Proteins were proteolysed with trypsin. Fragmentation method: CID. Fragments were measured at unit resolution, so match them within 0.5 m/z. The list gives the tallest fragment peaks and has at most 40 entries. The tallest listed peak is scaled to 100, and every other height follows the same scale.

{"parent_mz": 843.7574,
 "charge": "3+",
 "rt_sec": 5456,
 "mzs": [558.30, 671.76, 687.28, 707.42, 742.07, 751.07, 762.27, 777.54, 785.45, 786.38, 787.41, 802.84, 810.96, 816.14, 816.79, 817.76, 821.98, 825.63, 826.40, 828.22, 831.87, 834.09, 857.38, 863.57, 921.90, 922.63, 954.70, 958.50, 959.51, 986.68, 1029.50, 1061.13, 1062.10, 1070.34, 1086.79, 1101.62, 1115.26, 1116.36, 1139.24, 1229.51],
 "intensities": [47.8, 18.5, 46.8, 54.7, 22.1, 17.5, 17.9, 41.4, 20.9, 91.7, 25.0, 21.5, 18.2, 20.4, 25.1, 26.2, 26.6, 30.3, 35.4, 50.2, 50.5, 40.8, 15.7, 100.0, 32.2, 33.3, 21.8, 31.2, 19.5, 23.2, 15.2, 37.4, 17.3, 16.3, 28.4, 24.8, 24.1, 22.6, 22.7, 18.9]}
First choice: YAGVTYADLFQLASATAVEEAGGPK [very likely]
Modified residues: none
Elemental formula: C114H173N27O38
Monoisotopic mass: 2528.2435 Da
Error: +2.7 ppm
Explained intensity: 59%
Precursor neutral mass: 2528.250 Da
Order taken from the database: Y1-V4, T5-F10, E20-A21, G23-K25
Ions assigned: 558.30 (y6), 671.76 (b12++), 687.28 (y7), 707.42 (b13++), 742.07 (b14-H2O++), 751.07 (b14++), 777.54 (b15-H2O++), 786.38 (y8), 787.41 (y8 iso1), 857.38 (y9), 863.57 (b17-H2O++), 921.90 (b18++), 958.50 (y10), 959.51 (y10 iso1), 986.68 (b19++), 1029.50 (y11), 1070.34 (y21++), 1086.79 (b21++), 1101.62 (b10), 1115.26 (b22++), 1139.24 (y23-H2O++), 1229.51 (b11)